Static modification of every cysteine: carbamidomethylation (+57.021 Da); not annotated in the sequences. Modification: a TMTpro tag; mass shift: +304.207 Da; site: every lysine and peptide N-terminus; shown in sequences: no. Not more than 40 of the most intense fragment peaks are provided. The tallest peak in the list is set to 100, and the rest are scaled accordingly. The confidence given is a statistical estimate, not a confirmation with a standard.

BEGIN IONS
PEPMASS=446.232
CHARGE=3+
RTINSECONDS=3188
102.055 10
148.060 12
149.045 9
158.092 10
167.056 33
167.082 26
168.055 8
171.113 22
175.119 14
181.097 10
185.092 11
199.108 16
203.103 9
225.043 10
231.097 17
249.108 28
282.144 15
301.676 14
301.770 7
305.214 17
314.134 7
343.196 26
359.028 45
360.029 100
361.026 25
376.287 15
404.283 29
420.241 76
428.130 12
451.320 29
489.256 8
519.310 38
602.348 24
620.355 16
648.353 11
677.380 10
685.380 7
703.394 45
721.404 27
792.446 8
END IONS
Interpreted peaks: immonium E (102.06), y1-NH3 (158.09), y1 (175.12), intact tag (305.21), b1 (420.24), y3 (489.26), a3 (620.36), b3 (648.35)
Proposed sequence: DLDAEQWR (90%)
Mods: only the fixed ones | Formula: C52[13C]7H90N14[15N]2O19 | Matched intensity: 19% | Bond coverage: 4 of 7 | Precursor neutral mass: 1335.674 Da

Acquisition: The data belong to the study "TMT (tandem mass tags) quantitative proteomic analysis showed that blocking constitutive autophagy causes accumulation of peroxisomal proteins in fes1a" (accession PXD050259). The specimen is from Arabidopsis thaliana. The sample: material: seedlings; medium: MS solid medium. The peptides come from proteins digested with trypsin. Precursors were fragmented using HCD; instrument: Q Exactive HF.